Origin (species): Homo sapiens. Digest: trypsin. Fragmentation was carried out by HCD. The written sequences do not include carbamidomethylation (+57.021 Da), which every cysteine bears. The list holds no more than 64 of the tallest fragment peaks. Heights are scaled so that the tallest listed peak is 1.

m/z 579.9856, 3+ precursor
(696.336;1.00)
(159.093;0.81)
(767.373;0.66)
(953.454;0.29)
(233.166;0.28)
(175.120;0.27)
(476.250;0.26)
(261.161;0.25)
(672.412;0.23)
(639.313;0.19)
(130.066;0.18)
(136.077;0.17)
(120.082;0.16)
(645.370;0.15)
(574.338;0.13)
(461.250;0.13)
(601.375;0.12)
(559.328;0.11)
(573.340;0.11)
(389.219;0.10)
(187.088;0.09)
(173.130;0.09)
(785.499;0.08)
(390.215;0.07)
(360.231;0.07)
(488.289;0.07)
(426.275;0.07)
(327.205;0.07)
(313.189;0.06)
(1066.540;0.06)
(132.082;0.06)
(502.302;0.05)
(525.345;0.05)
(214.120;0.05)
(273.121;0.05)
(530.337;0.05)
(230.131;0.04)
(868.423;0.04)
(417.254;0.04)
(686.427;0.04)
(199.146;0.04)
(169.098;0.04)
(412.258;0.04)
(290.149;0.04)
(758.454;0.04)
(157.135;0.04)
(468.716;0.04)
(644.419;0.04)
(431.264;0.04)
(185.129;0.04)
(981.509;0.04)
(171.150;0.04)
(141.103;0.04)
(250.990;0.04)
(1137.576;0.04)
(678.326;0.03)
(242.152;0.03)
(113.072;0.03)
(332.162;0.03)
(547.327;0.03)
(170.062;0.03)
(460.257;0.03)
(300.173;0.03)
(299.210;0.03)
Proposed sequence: IFVVAAALWAGYSVDR (prob. 0.99)
Calculated monoisotopic mass: 1736.9250 Da; Mass error: +5.7 ppm; Cleavages seen: 13 of 15; Organism: Homo sapiens; Precursor neutral mass: 1736.935 Da; Residues whose order the peaks leave open: I1-F2, V4-A5
Ions assigned: {"120.082": "imm. F", "136.077": "imm. Y", "157.135": "internal AL-CO", "159.093": "imm. W", "171.150": "internal VV-CO", "175.120": "y1", "185.129": "internal AL", "199.146": "internal VV", "214.120": "internal AAA", "233.166": "a2", "242.152": "internal VAA", "261.161": "b2", "273.121": "y2-NH3", "290.149": "y2", "300.173": "internal LW", "313.189": "internal VAAA", "327.205": "internal AAAL", "360.231": "b3", "389.219": "y3", "417.254": "internal FVVA", "468.716": "y8-NH3++", "476.250": "y4", "530.337": "b5", "601.375": "b6", "639.313": "y5", "644.419": "a7", "672.412": "b7", "678.326": "y6-H2O", "696.336": "y6", "767.373": "y7", "785.499": "b8", "953.454": "y8", "1066.540": "y9", "1137.576": "y10"}